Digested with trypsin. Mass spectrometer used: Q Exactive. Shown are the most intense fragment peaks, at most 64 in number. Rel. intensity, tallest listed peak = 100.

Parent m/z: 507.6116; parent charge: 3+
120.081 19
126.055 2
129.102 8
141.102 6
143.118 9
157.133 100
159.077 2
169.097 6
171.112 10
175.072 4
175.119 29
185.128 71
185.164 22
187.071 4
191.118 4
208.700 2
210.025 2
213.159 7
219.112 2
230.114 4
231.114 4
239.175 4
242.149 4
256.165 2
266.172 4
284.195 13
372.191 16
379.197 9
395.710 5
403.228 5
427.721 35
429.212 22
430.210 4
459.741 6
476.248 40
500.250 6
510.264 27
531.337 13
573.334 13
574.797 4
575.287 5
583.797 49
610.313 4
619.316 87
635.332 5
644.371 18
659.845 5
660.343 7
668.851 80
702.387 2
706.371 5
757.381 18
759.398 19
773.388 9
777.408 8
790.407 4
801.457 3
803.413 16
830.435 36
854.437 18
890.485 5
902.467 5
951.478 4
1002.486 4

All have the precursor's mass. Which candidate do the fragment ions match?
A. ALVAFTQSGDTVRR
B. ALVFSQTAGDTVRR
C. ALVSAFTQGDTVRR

A fits best.

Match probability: 99%
Labelled peaks: {"175.119": "y1", "531.337": "y4", "266.172": "y4++", "790.407": "y7", "395.710": "y7++", "459.741": "y8++", "510.264": "y9++", "583.797": "y10++", "619.316": "y11++", "668.851": "y12++", "185.128": "b2", "284.195": "b3", "773.388": "y7-NH3", "1002.486": "y9-NH3", "574.797": "y10-H2O++", "575.287": "y10-NH3++", "610.313": "y11-H2O++", "659.845": "y12-H2O++", "660.343": "y12-NH3++", "157.133": "a2", "143.118": "int(VA-CO)", "171.112": "int(VA)", "185.164": "int(LV-CO)", "191.118": "int(AF-CO)", "213.159": "int(LV)", "219.112": "int(AF)", "230.114": "int(TQ)", "120.081": "imm F"}